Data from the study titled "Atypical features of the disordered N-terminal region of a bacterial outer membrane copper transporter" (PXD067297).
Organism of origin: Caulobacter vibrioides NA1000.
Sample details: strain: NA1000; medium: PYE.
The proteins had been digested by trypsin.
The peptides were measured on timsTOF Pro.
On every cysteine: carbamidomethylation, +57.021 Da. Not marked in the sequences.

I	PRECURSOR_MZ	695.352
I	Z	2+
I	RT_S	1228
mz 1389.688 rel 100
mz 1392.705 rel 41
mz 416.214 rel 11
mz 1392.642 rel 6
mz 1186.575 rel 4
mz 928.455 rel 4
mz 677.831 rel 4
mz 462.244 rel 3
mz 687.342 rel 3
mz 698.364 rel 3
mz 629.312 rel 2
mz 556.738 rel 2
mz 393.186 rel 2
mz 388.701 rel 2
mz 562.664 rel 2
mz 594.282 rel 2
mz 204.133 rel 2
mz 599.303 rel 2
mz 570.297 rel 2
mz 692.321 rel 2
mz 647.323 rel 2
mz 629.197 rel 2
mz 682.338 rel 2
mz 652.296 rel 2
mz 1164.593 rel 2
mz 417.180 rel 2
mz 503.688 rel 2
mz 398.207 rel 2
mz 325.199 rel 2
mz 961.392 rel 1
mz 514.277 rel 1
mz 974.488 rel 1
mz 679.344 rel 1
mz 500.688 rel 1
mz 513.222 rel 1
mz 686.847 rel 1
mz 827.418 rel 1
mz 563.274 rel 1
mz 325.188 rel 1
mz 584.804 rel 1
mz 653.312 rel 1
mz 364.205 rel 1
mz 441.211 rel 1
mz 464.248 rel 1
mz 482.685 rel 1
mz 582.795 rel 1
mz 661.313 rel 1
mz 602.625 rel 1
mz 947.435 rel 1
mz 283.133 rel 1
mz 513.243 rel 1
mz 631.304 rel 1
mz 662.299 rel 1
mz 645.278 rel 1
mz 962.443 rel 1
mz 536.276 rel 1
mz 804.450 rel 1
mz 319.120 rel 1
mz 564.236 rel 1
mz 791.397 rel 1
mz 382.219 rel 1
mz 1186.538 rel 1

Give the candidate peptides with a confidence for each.
PQVHHVEFPDGK (99%)

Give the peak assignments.
204.133	y2
416.214	y4
563.274	y5
692.321	y6
791.397	y7
928.455	y8
1164.593	y10
582.795	y10++
325.188	b3
462.244	b4
599.303	b5
698.364	b6
827.418	b7
974.488	b8
536.276	b9++
1186.575	b10
398.207	y4-H2O
686.847	precursor-NH3++
1389.688	precursor

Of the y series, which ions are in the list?
y2, y4, y5, y6, y7, y8 and y10.

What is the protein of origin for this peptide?
Adenosylhomocysteinase (ahcY, Q9ABH0), residues 354 to 365.

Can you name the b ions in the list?
b3, b4, b5, b6, b7, b8, b9 and b10.